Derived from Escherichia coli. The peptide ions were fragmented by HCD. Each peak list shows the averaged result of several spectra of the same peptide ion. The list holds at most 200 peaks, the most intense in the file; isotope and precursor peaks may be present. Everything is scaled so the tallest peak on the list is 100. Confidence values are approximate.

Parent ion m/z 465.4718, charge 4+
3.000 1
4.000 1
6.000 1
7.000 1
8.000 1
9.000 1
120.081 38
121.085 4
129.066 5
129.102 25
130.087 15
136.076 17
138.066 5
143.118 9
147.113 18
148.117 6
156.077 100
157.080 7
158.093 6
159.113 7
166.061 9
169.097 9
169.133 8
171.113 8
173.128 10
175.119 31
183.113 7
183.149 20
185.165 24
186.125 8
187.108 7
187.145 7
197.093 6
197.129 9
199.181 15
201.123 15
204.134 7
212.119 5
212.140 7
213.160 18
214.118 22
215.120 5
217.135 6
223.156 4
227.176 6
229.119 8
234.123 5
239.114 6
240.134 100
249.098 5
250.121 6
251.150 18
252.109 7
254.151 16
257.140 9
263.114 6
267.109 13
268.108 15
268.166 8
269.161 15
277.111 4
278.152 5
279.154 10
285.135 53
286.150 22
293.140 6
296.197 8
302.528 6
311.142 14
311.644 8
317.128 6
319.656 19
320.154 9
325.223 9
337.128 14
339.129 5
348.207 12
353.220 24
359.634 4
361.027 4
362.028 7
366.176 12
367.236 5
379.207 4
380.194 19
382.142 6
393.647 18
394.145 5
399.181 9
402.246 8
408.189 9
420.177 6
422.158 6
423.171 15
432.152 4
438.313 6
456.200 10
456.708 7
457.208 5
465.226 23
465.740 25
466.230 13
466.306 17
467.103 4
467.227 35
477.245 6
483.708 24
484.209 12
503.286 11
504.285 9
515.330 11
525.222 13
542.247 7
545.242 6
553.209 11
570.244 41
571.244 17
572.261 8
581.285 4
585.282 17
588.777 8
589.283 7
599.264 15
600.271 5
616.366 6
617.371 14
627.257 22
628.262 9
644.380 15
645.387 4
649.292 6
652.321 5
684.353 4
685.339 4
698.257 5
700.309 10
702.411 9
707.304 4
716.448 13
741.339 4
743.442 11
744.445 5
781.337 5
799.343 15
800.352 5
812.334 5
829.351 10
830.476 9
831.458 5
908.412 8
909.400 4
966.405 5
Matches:
1. FHNGNLPLHEN(deam)GMQIH - firm
Monoisotopic mass: 1857.8581 Da
Intensity explained: 29%
Bond coverage: 11 of 15
Source protein: L-serine dehydratase 1 (sdaA, P16095)
Residues whose order the peaks leave open: F1-H2, P7-L8, G12-Q14
Marked peaks:
- 120.081: imm. F
- 121.085: imm. F isotope
- 138.066: y1-H2O
- 156.077: y1
- 157.080: y1 isotope
- 251.150: y2-H2O
- 257.140: a2
- 269.161: y2
- 277.111: b5-NH3^2+
- 285.135: b2
- 317.128: internal GMQ
- 348.207: internal PLH
- 379.207: y3-H2O
- 380.194: y3-NH3
- 382.142: internal HEN(deam)
- 399.181: b3
- 423.171: internal HNGN
- 432.152: internal N(deam)GMQ
- 456.200: b4
- 457.208: b4 isotope
- 477.245: internal PLHE
- 483.708: y8^2+
- 484.209: y8^2+ isotope
- 542.247: a5
- 570.244: b5
- 571.244: b5 isotope
- 585.282: y5
- 588.777: y10^2+
- 589.283: y10^2+ isotope
- 649.292: internal PLHEN(deam)G
- 700.309: y6
- 829.351: y7
- 966.405: y8